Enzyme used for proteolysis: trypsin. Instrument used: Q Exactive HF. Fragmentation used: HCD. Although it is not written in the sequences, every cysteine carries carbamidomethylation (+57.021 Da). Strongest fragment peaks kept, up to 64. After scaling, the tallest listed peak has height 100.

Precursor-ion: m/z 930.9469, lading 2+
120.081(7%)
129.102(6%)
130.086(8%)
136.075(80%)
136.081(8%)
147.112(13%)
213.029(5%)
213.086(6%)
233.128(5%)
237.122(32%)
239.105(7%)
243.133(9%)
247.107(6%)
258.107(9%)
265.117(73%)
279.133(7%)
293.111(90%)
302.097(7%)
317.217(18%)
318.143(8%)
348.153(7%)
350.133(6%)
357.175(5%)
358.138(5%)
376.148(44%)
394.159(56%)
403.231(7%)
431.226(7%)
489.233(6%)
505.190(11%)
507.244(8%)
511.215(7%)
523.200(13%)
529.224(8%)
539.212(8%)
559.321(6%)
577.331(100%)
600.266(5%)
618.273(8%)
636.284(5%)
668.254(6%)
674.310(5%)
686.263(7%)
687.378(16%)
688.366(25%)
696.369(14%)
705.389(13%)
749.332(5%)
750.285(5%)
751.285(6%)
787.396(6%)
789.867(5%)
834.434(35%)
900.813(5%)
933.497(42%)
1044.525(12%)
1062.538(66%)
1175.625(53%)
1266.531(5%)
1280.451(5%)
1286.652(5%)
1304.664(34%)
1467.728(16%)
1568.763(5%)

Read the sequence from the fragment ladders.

With m/z 930.9469 and charge 2+, the precursor has a neutral mass of 1859.879 Da.

y ions in order from the C-terminus, measured from water plus a proton (19.018):
y1 147.112: +128.094 = K
y3 317.217: +170.105 = possibly A + V, or G + L/I
y5 577.331: +260.114 = possibly L/I + M(+15.99), or P + Y
y6 705.389: +128.058 = Q
y7 834.434: +129.045 = E
y8 933.497: +99.063 = V
y9 1062.538: +129.041 = E
y10 1175.625: +113.087 = L/I
y11 1304.664: +129.039 = E
y12 1467.728: +163.064 = Y
y13 1568.763: +101.035 = T
Step from the final y ion to the whole peptide (MH+): 292.12 = possibly E + Y

The b-ion series, read from the N-terminus, with a start of 1.007 (one proton):
b2 293.111: +292.104 = possibly E + Y
b3 394.159: +101.048 = T
b5 686.263: +292.104 = possibly E + Y

These steps get as far as [292.104]TYELEVEQ[260.114][170.105]K, leaving the gaps open. L is written for L/I.

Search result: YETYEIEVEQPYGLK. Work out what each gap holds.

292.104 Da is YE, whose residues add up to 292.106.
260.114 Da is PY, whose residues add up to 260.116.
170.105 Da is GL, whose residues add up to 170.106.
Whole peptide: calculated 1859.883 Da, measured 1859.879.

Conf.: 0.99
Assignments:
129.102: y1-H2O
130.086: y1-NH3
136.075: Y immonium
147.112: y1
243.133: int EI
258.107: int EQ
265.117: a2
293.111: b2
317.217: y3
318.143: int PYG
357.175: int VEQ
376.148: b3-H2O
394.159: b3
431.226: int PYGL
507.244: int TYEI
523.200: int ETYE
539.212: b4-H2O
577.331: y5
668.254: b5-H2O
686.263: b5
688.366: y6-NH3
705.389: y6
834.434: y7
933.497: y8
1044.525: y9-H2O
1062.538: y9
1175.625: y10
1286.652: y11-H2O
1304.664: y11
1467.728: y12
1568.763: y13